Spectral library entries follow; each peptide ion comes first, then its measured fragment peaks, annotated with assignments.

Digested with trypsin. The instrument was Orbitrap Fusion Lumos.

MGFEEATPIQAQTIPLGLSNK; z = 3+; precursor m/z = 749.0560
165.069 30
178.282 22
183.149 35
200.103 5
211.144 26
212.103 6
231.098 4
249.091 5
280.079 12
283.140 5
291.047 5
308.074 93
339.203 13 int. PIQ
340.187 38
341.128 4
348.188 9 y3
360.123 7
364.719 10 y7++
371.175 15
377.149 7
405.126 12
409.121 10
423.224 38
429.144 4
441.235 100
465.181 6 b4
490.216 20
495.220 5
500.218 13
518.210 38
518.294 10 y5
520.154 6
538.164 7
538.299 5 int. PIQAQ
570.260 5
583.255 8
588.271 6
594.224 4 b5
601.266 4
602.269 5
605.297 17
619.258 12
621.336 8
639.347 5 int. PIQAQT
647.253 30 b6-H2O
656.307 6
665.261 6 b6
666.292 14
684.302 22
702.295 5
704.278 6
720.306 16
728.431 91 y7
730.290 36
731.926 4
766.308 16 b7
841.514 12 y8
942.562 20 y9
976.444 9 b9
1031.415 5
1053.598 5 y10-NH3
1070.621 7 y10
1141.657 13 y11
1248.664 5
Certainty: 0.99

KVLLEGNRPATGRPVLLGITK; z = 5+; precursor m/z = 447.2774
167.056 3
171.113 3 int. LG
175.119 2
178.281 12
178.286 2
183.150 4
197.165 16
200.140 2
211.145 3 b2-NH3
223.064 4
225.044 3
228.171 3 b2
230.150 5 y2-H2O
248.161 17 y2
266.179 2 y5++
304.162 4
313.261 5 a3
323.245 8 b3-H2O
324.229 4 b3-NH3
341.256 31 b3
343.016 2
344.996 2
359.030 30
361.027 100
405.721 3
417.247 3
418.267 16 y4
425.565 3
426.345 5 a4
429.090 10
431.088 36
439.206 3
454.340 21 b4
530.316 6 b15+++
531.660 9 y15+++
538.650 6
550.667 80 y16+++
568.011 10 b16+++
568.345 13 b16+++ 13C
587.678 34
593.681 46 y17+++
631.377 3 y18+++
642.357 3
645.377 9
650.861 5
651.362 13
661.913 4 y13++
681.389 4
687.922 6
700.893 5
701.920 9
709.899 5
715.410 4
737.932 4
743.439 5
752.444 9
757.436 6
766.441 7
787.464 3
807.960 4
816.966 3
819.424 2
840.556 3 y8
963.484 3
Certainty: 0.99